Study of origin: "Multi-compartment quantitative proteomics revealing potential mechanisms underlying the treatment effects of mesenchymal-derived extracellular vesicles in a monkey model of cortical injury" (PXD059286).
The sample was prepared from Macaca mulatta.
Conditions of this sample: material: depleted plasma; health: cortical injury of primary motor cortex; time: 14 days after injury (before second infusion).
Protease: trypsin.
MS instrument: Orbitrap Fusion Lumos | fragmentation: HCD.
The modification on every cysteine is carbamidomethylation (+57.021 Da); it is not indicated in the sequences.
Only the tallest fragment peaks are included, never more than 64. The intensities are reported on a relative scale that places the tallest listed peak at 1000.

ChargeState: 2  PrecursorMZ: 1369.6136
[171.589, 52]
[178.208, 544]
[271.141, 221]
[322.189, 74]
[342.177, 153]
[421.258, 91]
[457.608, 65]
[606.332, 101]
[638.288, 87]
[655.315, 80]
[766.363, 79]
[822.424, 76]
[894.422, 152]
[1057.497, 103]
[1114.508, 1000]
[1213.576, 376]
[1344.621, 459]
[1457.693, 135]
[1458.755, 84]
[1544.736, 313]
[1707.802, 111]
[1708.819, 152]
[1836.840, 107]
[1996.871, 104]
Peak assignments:
y(2) 322.189
y(3) 421.258
y(5) 606.332
y(6) 766.363
y(7) 894.422
y(8) 1057.497
y(9) 1114.508
y(10) 1213.576
y(11) 1344.621
y(12) 1457.693
y(13) 1544.736
y(14) 1707.802
y(15) 1836.840
y(16) 1996.871
b(3) 271.141
b(4) 342.177
b(7) 655.315
b(7)-NH3 638.288
y(14) iso1 1708.819
ID: AAQAQGQSCEYSLMVGYQCGQVFR
Posterior probability: 0.99
Modified residues: only the fixed ones; Chemical formula: C115H176N34O38S3; Theoretical neutral mass: 2737.2047 Da; Error: +2.9 ppm; Explained intensity: 83%; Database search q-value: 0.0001; Protein's organism: Macaca mulatta; Observed mass: 2737.213 Da